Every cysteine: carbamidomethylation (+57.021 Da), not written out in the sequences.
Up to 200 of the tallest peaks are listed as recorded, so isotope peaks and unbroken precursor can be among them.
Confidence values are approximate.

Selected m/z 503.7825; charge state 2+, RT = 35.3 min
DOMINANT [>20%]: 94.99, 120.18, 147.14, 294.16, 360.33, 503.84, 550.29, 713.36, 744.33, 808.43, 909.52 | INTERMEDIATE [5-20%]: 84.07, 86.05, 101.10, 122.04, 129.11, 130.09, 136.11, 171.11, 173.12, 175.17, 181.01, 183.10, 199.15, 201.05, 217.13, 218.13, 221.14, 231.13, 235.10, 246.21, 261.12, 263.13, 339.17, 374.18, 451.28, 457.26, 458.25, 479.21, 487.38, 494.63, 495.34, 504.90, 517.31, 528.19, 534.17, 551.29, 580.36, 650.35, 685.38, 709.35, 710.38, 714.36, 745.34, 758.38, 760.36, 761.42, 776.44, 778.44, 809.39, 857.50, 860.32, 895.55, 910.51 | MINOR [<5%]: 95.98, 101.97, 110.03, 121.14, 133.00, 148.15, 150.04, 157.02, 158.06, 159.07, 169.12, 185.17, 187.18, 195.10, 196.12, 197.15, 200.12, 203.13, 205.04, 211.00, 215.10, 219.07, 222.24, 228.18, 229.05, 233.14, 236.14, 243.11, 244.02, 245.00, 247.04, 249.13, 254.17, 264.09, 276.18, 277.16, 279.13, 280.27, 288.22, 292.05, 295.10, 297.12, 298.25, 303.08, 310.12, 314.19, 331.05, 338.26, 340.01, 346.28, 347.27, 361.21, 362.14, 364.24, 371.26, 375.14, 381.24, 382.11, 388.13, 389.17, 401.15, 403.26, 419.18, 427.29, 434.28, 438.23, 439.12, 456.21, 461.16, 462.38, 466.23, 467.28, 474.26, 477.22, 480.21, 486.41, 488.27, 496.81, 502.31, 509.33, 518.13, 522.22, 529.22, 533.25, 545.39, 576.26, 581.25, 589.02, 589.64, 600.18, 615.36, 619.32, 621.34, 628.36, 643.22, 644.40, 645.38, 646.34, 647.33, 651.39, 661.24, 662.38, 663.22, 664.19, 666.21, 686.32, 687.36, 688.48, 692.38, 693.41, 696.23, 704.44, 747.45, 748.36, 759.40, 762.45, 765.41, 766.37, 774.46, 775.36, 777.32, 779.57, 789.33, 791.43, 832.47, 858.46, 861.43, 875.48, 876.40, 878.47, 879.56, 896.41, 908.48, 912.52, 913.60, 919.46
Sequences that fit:
- VVVETFANK (prob. 99%)
Chemical formula: C46H75N11O14 | Measured neutral mass: 1005.550 Da
Labelled peaks:
m/z 120.18: immonium F
m/z 129.11: y1-H2O
m/z 147.14: y1
m/z 171.11: a2
m/z 199.15: b2
m/z 261.12: y2
m/z 280.27: b3-H2O
m/z 314.19: y3-H2O
m/z 427.29: b4
m/z 479.21: y4
m/z 480.21: y4 isotope
m/z 580.36: y5
m/z 581.25: y5 isotope
m/z 709.35: y6
m/z 710.38: y6 isotope
m/z 791.43: y7-NH3
m/z 808.43: y7
m/z 809.39: y7 isotope

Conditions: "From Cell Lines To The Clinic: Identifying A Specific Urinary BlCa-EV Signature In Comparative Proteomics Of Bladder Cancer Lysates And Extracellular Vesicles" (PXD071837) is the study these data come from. Organism of origin: Homo sapiens. About 40 µg protein heated in Tris/SDC/TCEP/chloroacetamide, SP3 cleanup, trypsin/LysC digestion; nanoLC (Vanquish Neo) with FAIMS on Orbitrap Eclipse Tribrid, label-free quantification. Protein digestion was performed with trypsin. Fragment spectra were generated by HCD and measured on Orbitrap Eclipse. MS2 resolution: low (0.5 m/z tolerance).